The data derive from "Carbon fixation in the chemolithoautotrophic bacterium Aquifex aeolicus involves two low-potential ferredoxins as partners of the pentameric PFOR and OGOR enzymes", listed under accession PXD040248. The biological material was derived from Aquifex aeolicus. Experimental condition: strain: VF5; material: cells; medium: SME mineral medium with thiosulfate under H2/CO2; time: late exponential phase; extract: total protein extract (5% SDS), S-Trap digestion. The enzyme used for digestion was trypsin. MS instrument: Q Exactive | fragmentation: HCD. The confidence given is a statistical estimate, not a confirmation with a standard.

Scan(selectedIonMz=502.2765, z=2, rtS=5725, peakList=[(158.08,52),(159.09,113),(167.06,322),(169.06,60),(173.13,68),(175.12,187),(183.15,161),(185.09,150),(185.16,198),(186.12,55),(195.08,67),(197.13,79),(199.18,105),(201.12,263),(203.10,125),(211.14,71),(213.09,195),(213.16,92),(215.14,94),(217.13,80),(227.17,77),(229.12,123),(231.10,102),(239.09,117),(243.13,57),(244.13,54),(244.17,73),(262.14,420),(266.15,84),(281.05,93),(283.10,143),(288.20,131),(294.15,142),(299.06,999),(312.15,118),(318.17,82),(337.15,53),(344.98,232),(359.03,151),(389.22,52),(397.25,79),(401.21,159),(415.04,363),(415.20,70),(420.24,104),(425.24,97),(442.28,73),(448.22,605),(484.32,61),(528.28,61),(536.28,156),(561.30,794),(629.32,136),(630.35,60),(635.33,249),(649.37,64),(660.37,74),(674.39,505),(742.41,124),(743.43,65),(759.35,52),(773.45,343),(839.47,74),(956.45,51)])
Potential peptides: {"ETVILWDK": "secure"}
Modifications: none
Elemental formula: C47H74N10O14
Explained intensity: 36%
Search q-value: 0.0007
Protein match: Glycerol kinase (glpK, O66746)
Protein's organism: Aquifex aeolicus
Marked peaks:
| m/z | ion |
|---|---|
| 159.09 | imm. W |
| 203.10 | a2 |
| 213.09 | b2-H2O |
| 231.10 | b2 |
| 244.13 | y2-H2O |
| 262.14 | y2 |
| 312.15 | b3-H2O |
| 415.20 | internal LWD |
| 425.24 | b4-H2O |
| 448.22 | y3 |
| 528.28 | internal ILWD |
| 561.30 | y4 |
| 674.39 | y5 |
| 742.41 | b6 |
| 773.45 | y6 |